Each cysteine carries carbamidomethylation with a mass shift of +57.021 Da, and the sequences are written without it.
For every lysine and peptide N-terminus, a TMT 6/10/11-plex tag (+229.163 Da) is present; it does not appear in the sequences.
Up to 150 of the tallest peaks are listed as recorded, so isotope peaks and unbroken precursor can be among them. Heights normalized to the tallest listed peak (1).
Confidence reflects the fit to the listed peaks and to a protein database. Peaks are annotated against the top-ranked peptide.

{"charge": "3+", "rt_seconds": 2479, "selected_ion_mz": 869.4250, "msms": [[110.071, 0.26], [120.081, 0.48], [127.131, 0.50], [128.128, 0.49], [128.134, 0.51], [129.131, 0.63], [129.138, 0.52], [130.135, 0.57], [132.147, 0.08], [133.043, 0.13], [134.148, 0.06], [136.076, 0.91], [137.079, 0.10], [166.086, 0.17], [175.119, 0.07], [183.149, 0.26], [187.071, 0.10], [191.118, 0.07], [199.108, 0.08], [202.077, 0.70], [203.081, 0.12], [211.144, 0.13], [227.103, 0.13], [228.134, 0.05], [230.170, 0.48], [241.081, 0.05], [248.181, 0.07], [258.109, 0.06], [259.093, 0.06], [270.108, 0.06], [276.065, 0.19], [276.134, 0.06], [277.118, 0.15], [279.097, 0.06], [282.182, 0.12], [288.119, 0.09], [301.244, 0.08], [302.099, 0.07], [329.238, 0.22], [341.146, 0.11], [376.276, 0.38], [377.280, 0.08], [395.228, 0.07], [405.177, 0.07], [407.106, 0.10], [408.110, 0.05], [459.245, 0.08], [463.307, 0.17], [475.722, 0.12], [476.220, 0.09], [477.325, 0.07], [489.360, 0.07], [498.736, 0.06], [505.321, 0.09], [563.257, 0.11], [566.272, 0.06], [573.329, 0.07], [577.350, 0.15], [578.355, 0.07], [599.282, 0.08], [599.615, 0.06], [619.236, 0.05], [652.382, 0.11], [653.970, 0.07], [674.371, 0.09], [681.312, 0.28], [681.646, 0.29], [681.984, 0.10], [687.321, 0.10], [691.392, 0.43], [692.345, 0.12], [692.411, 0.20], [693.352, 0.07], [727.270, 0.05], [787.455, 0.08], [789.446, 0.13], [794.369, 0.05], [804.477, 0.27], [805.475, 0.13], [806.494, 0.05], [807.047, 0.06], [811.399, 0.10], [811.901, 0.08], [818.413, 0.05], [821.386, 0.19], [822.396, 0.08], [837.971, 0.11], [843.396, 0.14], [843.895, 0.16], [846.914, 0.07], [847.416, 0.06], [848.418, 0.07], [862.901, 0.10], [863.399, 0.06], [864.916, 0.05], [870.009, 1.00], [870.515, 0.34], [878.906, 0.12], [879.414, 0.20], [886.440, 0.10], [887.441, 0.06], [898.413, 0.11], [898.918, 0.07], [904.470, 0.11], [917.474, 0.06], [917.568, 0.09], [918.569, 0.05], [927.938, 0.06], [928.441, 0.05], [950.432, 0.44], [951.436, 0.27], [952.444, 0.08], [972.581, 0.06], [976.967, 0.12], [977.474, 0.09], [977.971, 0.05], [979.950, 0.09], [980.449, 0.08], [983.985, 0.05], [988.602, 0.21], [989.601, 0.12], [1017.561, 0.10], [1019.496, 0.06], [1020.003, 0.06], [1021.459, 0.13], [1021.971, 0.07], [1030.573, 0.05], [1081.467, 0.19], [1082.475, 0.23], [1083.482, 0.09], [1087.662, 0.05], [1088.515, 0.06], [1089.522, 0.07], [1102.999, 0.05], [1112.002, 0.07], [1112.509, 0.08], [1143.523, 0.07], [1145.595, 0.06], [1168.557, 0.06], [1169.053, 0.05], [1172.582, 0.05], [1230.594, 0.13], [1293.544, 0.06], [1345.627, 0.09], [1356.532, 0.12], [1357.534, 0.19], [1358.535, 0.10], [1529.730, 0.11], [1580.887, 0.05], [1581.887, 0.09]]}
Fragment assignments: reporter 127.131, reporter 128.128, reporter 128.134, reporter 129.131, reporter 129.138, reporter 130.135, imm(C(cam)) 133.043, imm(Y) 136.076, imm(Y) 13C 137.079, intact tag 230.170, y1 376.276, y1 13C 377.280, int MCD 407.106, int MCD 13C 408.110, y2 463.307, y3 577.350, y3 13C 578.355, y4-NH3 674.371, y4 691.392, b4 692.345, b4 13C 693.352, y5-NH3 787.455, y5 804.477, y5 13C 805.475, b5 821.386, b5 13C 822.396, b6-CH4SO 886.440, b6-CH4SO 13C 887.441, y6 917.568, y6 13C 918.569, b6 950.432, b6 13C 951.436, b6 13C2 952.444, y7 988.602, y7 13C 989.601, b7 1081.467, b7 13C 1082.475, b7 13C2 1083.482, y8 1087.662, b9 1356.532, b9 13C 1357.534, b9 13C2 1358.535
Proposed sequence: M(ox)ESVEEMCDYVALINNSK (confident)
Modified residues: oxidation on M1
Molecular formula: C104[13C]8H182N24[15N]2O38S3
Precursor error: +2.0 ppm
Share of listed intensity explained: 44%
Order not fixed by the main ion series: M1-V4, C8-D9

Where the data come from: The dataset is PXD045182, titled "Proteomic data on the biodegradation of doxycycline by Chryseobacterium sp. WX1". Taxonomy: Chryseobacterium sp. P567. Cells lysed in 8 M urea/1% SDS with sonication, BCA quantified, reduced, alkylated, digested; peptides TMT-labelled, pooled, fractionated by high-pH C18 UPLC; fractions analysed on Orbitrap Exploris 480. Recorded for this sample: strain: WX1; material: cells; time: 24 h; medium: doxycycline degradation medium. The enzyme used for digestion was trypsin. Setup: Orbitrap Exploris 480, HCD.